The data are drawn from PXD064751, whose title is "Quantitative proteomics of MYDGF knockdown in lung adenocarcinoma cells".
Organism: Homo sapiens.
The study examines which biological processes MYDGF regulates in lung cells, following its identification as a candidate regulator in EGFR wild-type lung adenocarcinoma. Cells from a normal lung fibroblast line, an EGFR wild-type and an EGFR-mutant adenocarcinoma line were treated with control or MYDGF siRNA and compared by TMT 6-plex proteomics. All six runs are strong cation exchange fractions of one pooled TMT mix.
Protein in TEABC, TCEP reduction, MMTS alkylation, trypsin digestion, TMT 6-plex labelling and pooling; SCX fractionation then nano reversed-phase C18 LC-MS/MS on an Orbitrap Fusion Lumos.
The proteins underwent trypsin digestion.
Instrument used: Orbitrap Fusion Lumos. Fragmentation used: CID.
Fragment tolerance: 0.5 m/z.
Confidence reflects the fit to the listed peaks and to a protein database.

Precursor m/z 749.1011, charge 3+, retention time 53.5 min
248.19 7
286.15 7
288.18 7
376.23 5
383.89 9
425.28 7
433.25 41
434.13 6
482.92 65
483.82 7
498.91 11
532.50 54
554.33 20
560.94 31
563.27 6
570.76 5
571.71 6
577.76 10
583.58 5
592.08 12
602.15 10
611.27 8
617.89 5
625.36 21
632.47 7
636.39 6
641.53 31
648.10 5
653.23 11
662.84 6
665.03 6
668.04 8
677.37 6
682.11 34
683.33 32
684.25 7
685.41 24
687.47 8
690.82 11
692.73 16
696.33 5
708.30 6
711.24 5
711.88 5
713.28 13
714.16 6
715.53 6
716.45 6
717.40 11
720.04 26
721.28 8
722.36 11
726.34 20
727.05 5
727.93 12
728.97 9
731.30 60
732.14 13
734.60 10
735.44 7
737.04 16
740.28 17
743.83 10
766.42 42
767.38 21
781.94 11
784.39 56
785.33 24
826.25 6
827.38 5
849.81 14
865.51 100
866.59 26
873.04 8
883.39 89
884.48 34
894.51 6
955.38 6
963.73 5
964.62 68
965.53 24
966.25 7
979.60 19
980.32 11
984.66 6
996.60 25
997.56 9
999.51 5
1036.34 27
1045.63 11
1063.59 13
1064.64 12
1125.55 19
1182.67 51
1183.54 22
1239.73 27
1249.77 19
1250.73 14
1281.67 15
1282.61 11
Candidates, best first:
#1 [+229.1629]-FYLLVVVGEIVTEEHLR [very strong, 99%]
Formula: C103[13C]4H170N23[15N]O28; Theoretical neutral mass: 2244.2721 Da; Error: +4.2 ppm; Backbone bonds with an ion: 13 of 16; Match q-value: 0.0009; Protein: Microtubule-associated protein 1B (MAP1B, P46821); Protein positions: 37-53; Organism: Homo sapiens; Order not fixed by the main ion series: F1-L4
Fragment ions:
865.51,b5
883.39,y7
964.62,b6
482.92,b6^2
731.30,b11^2
784.39,y6
532.50,b7^2
1182.67,y10
766.42,b4
433.25,b5^2
682.11,b10^2
884.48,y7 13C
683.33,y5
641.53,y11^2
560.94,b8^2
1036.34,b16^2
866.59,b5 13C
996.60,y8
965.53,b6 13C
785.33,y6 13C
1183.54,y10 13C
625.36,a3 or b9^2
554.33,y4
979.60,b15^2
1249.77,b9
1125.55,y9
740.28,y13^2
1281.67,y11
1250.73,b9 13C
1063.59,b7
592.08,y10^2
1045.63,b7-H2O
498.91,y8^2
781.94,b12^2
1282.61,y11 13C
690.82,y12^2
997.56,y8 13C
288.18,y2
425.28,y3
684.25,y5 13C
563.27,y9^2